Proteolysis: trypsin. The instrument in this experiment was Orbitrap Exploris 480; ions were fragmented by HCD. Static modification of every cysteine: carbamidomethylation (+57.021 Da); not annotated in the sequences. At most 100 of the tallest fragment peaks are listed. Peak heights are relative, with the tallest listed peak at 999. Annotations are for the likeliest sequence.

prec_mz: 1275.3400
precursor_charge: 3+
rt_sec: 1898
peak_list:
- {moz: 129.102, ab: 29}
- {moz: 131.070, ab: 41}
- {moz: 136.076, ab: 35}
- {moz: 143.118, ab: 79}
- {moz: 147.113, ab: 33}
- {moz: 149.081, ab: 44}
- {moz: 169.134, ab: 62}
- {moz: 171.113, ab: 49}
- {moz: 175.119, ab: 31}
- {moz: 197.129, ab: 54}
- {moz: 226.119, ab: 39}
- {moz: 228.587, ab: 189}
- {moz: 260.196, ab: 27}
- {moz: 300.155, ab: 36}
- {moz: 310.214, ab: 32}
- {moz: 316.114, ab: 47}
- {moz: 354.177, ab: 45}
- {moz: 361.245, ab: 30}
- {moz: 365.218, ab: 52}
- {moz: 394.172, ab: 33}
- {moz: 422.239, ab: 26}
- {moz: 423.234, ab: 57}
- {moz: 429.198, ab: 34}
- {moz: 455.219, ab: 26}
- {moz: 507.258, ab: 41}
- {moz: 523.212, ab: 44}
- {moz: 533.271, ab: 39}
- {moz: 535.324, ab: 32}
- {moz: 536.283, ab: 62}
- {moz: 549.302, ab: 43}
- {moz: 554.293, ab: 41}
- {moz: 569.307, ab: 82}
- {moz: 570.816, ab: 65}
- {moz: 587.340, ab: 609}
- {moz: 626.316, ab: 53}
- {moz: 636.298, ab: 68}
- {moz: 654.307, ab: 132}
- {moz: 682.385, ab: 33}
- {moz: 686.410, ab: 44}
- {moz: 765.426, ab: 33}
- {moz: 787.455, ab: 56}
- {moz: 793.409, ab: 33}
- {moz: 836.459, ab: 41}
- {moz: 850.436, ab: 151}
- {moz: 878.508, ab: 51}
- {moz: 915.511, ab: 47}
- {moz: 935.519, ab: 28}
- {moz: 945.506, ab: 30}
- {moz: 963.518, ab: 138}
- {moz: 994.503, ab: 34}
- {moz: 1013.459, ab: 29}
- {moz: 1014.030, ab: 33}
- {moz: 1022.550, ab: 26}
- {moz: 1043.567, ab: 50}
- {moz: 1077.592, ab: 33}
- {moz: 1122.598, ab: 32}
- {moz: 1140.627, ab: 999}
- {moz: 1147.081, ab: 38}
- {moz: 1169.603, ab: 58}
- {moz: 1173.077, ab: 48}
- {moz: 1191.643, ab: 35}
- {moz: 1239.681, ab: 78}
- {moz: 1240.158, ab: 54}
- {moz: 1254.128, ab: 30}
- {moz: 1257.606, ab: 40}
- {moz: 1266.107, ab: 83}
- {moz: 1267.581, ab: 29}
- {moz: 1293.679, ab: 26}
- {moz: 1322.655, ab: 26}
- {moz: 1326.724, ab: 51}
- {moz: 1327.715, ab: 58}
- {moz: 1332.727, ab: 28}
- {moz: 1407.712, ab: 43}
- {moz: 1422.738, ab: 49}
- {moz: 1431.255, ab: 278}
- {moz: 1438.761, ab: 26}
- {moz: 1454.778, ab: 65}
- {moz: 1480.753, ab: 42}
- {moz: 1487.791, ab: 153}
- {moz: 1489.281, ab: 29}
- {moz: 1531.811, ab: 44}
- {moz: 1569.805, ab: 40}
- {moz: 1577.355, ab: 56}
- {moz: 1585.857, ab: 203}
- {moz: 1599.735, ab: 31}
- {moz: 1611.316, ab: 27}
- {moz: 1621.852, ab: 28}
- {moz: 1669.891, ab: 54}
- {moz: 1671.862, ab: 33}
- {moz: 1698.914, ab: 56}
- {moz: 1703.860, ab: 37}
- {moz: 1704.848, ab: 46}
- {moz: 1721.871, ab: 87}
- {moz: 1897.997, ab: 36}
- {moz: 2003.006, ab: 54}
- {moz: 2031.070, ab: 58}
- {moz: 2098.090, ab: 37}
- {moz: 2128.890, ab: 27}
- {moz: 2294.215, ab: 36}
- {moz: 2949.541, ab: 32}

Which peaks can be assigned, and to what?
| m/z | ion |
|---|---|
| 147.113 | y_1 +K |
| 260.196 | y_2 +L |
| 361.245 | y_3 +T |
| 587.340 | y_5 +PE |
| 686.410 | y_6 +V |
| 787.455 | y_7 +T |
| 915.511 | y_8 +Q |
| 1043.567 | y_10 +GA |
| 1140.627 | y_11 +P |
| 570.816 | y_11++ |
| 1326.724 | y_13 +SV |
| 1454.778 | y_14 +Q |
| 1569.805 | y_15 +D |
| 1897.997 | y_19 |
| 1431.255 | y_29++ |
| 1487.791 | y_30++ +L |
| 1585.857 | y_32++ +PV |
| 1669.891 | y_34++ +PA |
| 171.113 | b_2 +GL |
| 300.155 | b_3 +E |
| 429.198 | b_4 +E |
| 654.307 | b_7 +GPA |
| 850.436 | b_9 +PV |
| 963.518 | b_10 +L |
| 1531.811 | b_16 |
| 129.102 | y_1-H2O |
| 1422.738 | y_29-NH3++ |
| 1577.355 | y_32-NH3++ |
| 636.298 | b_7-H2O |
| 945.506 | b_10-H2O |
| 143.118 | a_2 |
| 626.316 | a_7 |
| 935.519 | a_10 |
| 169.134 | internal PV-CO |
| 197.129 | internal PV |
| 226.119 | internal GPA |
| 310.214 | internal PVL |
| 316.114 | internal EEG |
| 354.177 | internal PGAQ |
| 365.218 | internal PAPV |
| 554.293 | internal PGAQTV |
| 569.307 | internal PTGQGK |

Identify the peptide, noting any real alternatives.
GLEEGPAPVLPTGQGKPVAQGGLTDQSVPGAQTVPETLK
Certainty: almost certain